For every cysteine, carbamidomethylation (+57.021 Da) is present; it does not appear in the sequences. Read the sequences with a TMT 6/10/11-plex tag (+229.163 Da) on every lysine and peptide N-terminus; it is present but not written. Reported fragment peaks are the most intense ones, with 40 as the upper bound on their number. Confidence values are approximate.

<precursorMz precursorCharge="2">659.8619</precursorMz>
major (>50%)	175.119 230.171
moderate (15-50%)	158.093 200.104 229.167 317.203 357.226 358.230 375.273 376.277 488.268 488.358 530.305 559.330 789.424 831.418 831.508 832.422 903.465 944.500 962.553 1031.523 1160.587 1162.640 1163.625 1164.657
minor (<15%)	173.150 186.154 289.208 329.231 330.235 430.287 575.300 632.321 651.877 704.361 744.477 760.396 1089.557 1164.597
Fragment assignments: 158.093: y1-NH3, 175.119: y1, 230.171: intact tag, 289.208: a1, 317.203: b1, 430.287: b2, 530.305: y5, 559.330: b3, 760.396: y7, 789.424: b5, 903.465: b6, 1031.523: b8
Potential peptides: {"SLETENAGLR": 0.99}
PTMs: only the fixed ones
Formula: C52[13C]4H96N15[15N]O20
Theoretical neutral mass: 1317.7091 Da
Protein: Prelamin-A/C (LMNA, P02545)
Location: 51-60
Protein's organism: Homo sapiens
Measured neutral mass: 1317.709 Da
Order not fixed by the main ion series: T4-E5, A7-G8

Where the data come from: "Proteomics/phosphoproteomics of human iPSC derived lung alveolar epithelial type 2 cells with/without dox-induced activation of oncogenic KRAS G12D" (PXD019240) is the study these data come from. Organism(s): Homo sapiens. Experimental condition: strain: iPSC line with NKX2-1 GFP and SFTPC tdTomato reporters; material: iPSC-derived alveolar epithelial type 2 cells; genotype: doxycycline-inducible KRAS G12D in AAVS1; extract: whole proteome; tmt mix: doxycycline vs vehicle. Proteins were cut into peptides with trypsin. Run on Q Exactive HF-X. Multiply charged fragments may be listed at their singly charged m/z, since the data were charge-deconvoluted.